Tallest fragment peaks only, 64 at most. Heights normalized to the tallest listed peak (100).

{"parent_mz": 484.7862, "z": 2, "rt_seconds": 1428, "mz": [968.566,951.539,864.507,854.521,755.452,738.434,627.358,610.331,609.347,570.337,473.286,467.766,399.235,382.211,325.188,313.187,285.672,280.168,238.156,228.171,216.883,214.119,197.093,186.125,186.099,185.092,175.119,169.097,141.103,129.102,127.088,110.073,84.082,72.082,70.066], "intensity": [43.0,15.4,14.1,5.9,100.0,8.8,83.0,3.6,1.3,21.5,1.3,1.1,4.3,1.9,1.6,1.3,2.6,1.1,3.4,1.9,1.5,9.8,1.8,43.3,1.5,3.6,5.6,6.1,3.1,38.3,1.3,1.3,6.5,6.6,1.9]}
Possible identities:
#1 NVKGPGLQR - 99%
Mods: none
Formula: C41H73N15O12
Calculated monoisotopic mass: 967.5563 Da
Matched intensity: 77%
Cleavages seen: 6 of 8
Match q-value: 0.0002
From protein: Dynamin-like GTPase OPA1, mitochondrial (OPA1, O60313)
Protein positions: 385-393
Organism: Homo sapiens
Residues whose order the peaks leave open: G6-Q8
Peak identities:
* 70.066 = immonium P
* 72.082 = immonium V
* 84.082 = immonium K-NH3
* 175.119 = y1+
* 186.125 = a2+
* 197.093 = b2-NH3+
* 214.119 = b2+
* 228.171 = internal-VK
* 285.672 = y5++
* 325.188 = b3-NH3+
* 382.211 = b4-NH3+
* 399.235 = b4+
* 473.286 = y4+
* 570.337 = y5+
* 610.331 = y6-NH3+
* 627.358 = y6+
* 755.452 = y7+
* 854.521 = y8+
* 968.566 = prec+

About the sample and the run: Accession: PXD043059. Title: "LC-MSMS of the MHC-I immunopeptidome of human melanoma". Organism of origin: Homo sapiens. Experimental condition: extract: MHC class I immunoprecipitated peptides. Keep in mind that nobody digested this sample with a protease before measuring it. Acquisition was done on orbitrap.